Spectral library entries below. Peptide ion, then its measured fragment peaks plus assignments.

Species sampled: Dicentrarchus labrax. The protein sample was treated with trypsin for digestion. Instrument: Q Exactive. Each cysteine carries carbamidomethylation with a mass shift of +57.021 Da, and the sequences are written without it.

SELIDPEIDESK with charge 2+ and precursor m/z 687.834
> [101.071,3]
> [102.055,4] "Imm-E"
> [110.072,2]
> [120.081,5]
> [126.055,7]
> [129.102,8] "y1-H2O+"
> [130.086,2] "y1-NH3+"
> [147.113,4] "y1+"
> [154.050,7]
> [159.113,8]
> [171.076,7]
> [175.119,7]
> [183.113,2]
> [186.088,4]
> [189.087,36] "a2+"
> [199.108,3] "PE-CO internal"
> [199.180,28] "LI-CO internal"
> [203.121,3]
> [213.087,3] "DP internal"
> [215.139,3] "EL-CO internal"
> [217.082,100] "b2+"
> [227.103,12] "PE internal"
> [227.175,11] "LI internal"
> [229.118,4] "ID internal"
> [234.145,9] "y2+"
> [243.134,3] "EL internal"
> [285.144,3]
> [302.170,5] "a3+"
> [312.155,3] "b3-H2O+"
> [314.134,3]
> [330.166,53] "b3+"
> [332.108,3] "DES internal"
> [340.185,5] "PEI internal"
> [341.218,3]
> [342.129,8] "DPE internal"
> [342.202,11] "LID internal"
> [345.176,6] "y3-H2O+"
> [355.161,2]
> [363.187,5] "y3+"
> [387.198,16]
> [409.203,2] "y7++"
> [415.255,2] "a4+"
> [443.250,3] "b4+"
> [455.214,14] "IDPE internal"
> [478.214,13] "y4+"
> [570.240,3]
> [584.255,7] "PEIDE internal"
> [591.298,12] "y5+"
> [671.289,3] "PEIDES internal"
> [674.365,2]
> [699.282,5]
> [700.327,9]
> [720.341,3] "y6+"
> [762.336,2]
> [788.412,4]
> [799.380,4] "y7-H2O+"
> [817.393,84] "y7+"
> [845.470,4]
> [848.395,2]
> [914.406,3] "y8-H2O+"
> [932.420,35] "y8+"
> [1033.478,3]
> [1045.505,16] "y9+"
> [1158.588,5] "y10+"
Confidence in the match: very high, 99%